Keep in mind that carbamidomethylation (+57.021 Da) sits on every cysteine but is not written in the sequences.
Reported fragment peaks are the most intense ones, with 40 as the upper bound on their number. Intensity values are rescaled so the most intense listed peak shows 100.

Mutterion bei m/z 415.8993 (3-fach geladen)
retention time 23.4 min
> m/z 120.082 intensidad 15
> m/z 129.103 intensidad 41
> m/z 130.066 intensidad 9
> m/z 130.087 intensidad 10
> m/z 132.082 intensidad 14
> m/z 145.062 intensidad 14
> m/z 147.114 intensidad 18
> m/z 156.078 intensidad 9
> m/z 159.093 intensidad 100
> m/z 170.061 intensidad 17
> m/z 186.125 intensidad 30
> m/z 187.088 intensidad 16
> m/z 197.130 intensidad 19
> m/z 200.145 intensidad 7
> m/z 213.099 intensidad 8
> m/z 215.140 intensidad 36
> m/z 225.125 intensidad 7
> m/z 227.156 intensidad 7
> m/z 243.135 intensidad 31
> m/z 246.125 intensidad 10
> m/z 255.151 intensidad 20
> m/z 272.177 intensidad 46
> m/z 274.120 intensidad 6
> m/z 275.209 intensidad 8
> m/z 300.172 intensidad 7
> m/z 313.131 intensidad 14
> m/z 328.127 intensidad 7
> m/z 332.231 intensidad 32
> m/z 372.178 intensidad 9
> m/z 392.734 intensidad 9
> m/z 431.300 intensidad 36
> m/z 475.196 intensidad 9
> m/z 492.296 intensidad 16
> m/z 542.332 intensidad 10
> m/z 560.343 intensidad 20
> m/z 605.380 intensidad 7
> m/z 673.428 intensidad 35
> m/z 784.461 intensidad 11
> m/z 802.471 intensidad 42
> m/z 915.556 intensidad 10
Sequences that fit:
- GSWIELEVGKK	near certain
Calculated mass: 1244.6765 Da | Error: -0.3 ppm | Share of listed intensity explained: 77% | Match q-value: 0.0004 | From protein: DNA-directed RNA polymerase subunit beta (rpoB, Q1Q128) | Observed mass: 1244.676 Da | Stretches of unproven order: G1-S2
Ion assignments:
mz,ion
147.114,y1
275.209,y2
332.231,y3
431.300,y4
560.343,y5
673.428,y6
802.471,y7
915.556,y8
145.062,b2
129.103,y1-H2O
130.087,y1-NH3
542.332,y5-H2O
784.461,y7-H2O
392.734,y7-H2O 2+
313.131,b3-H2O
186.125,internal GK
215.140,internal IE-CO
225.125,internal IE-H2O
243.135,internal IE
246.125,internal SW-CO
272.177,internal WI-CO
274.120,internal SW
300.172,internal WI
372.178,internal ELE
159.093,immonium W

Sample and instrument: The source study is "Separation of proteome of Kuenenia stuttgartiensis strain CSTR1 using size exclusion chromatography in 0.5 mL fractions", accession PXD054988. This one is from Candidatus Kuenenia stuttgartensis. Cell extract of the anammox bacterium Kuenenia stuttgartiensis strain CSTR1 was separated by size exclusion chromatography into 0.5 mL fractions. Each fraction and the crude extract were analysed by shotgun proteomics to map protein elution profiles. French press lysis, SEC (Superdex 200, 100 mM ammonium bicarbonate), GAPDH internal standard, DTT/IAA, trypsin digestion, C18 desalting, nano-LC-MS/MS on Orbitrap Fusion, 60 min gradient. Recorded for this sample: run type: fraction series; strain: CSTR1; material: cell extract; extract: size exclusion fraction F4 (0.5 mL); fraction: F4. The peptides come from proteins digested with trypsin. The peptide ions were fragmented by HCD; the mass spectrometer was Orbitrap Fusion.